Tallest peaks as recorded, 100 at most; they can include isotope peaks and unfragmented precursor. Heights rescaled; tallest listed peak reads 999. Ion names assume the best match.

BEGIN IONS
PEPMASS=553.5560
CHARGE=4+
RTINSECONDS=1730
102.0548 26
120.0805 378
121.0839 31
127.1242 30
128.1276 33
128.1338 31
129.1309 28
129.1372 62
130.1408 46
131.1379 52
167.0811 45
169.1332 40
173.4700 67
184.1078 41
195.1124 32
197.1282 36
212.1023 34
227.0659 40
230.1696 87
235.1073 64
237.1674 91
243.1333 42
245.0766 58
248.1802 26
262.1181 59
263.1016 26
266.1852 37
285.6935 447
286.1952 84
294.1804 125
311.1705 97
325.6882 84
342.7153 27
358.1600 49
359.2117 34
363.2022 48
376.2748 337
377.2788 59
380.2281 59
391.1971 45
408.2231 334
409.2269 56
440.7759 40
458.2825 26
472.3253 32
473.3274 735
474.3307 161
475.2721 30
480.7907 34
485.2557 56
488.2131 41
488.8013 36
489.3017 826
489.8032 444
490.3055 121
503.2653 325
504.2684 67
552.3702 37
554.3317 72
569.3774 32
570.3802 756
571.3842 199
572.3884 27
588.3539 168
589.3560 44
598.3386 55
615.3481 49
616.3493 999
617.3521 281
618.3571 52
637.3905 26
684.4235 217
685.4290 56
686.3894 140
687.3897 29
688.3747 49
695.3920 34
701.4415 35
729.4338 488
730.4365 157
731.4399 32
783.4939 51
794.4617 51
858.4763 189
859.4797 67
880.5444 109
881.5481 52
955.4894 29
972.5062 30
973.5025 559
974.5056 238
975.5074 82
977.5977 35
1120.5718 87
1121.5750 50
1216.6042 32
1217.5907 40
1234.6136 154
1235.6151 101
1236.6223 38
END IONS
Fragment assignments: 102.0548 -> Imm-E | 120.0805 -> Imm-F | 121.0839 -> Imm-F isotope | 127.1242 -> reporter | 128.1276 -> reporter | 128.1338 -> reporter | 129.1309 -> reporter | 129.1372 -> reporter | 130.1408 -> reporter | 131.1379 -> reporter | 169.1332 -> int PV-CO | 184.1078 -> int NP-CO | 195.1124 -> int PP | 197.1282 -> int PV | 212.1023 -> int NP | 227.0659 -> int ED-H2O | 230.1696 -> tag ion | 235.1073 -> int DF-CO | 237.1674 -> y2++ | 243.1333 -> int LE | 245.0766 -> int ED | 262.1181 -> int FN | 263.1016 -> int DF | 285.6935 -> y3++ | 286.1952 -> y3++ isotope | 294.1804 -> int PPV | 311.1705 -> int PVN | 342.7153 -> y4++ | 358.1600 -> int LED | 359.2117 -> b1 | 376.2748 -> y1 | 377.2788 -> y1 isotope | 408.2231 -> int NPPV | 409.2269 -> int NPPV isotope | 440.7759 -> y6++ | 473.3274 -> y2 | 474.3307 -> y2 isotope | 475.2721 -> a3 | 480.7907 -> y7-NH3++ | 485.2557 -> b3-H2O | 489.3017 -> y7++ | 489.8032 -> y7++ isotope | 490.3055 -> y7++ 2nd isotope | 503.2653 -> b3 | 504.2684 -> b3 isotope | 552.3702 -> y3-H2O | 570.3802 -> y3 | 571.3842 -> y3 isotope | 572.3884 -> y3 2nd isotope | 588.3539 -> a4 | 589.3560 -> a4 isotope | 598.3386 -> b4-H2O | 616.3493 -> b4 | 617.3521 -> b4 isotope | 618.3571 -> b4 2nd isotope | 684.4235 -> y4 | 685.4290 -> y4 isotope | 701.4415 -> a5 | 729.4338 -> b5 | 730.4365 -> b5 isotope | 731.4399 -> b5 2nd isotope | 783.4939 -> y5 | 858.4763 -> b6 | 859.4797 -> b6 isotope | 880.5444 -> y6 | 881.5481 -> y6 isotope | 955.4894 -> b7-H2O | 973.5025 -> b7 | 974.5056 -> b7 isotope | 975.5074 -> b7 2nd isotope | 977.5977 -> y7 | 1120.5718 -> b8 | 1121.5750 -> b8 isotope | 1216.6042 -> b9-H2O | 1217.5907 -> b9-NH3 | 1234.6136 -> b9 | 1235.6151 -> b9 isotope | 1236.6223 -> b9 2nd isotope
Top candidate: [TMT6plex]-EGSLLEDFNPPVNPPK[TMT6plex] (confident)
PTMs: a TMT 6/10/11-plex tag on the N-terminus and a TMT 6/10/11-plex tag on K16
Molecular formula: C95[13C]8H161N21[15N]2O30
Mass error: -1.8 ppm
Bonds covered: 14 of 15
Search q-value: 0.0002
Residues the ladder does not order: G2-S3

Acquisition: The sample was obtained from Thermochaetoides thermophila. Sample details: strain: CGMCC 3.17990; material: mycelium; medium: CCM medium; time: 3 days growth; temperature: 30, 50 and 55 °C mixed in one TMT set; fraction: 15. Proteolysis was carried out with trypsin. Note that the data were acquired on Q Exactive Plus with HCD fragmentation.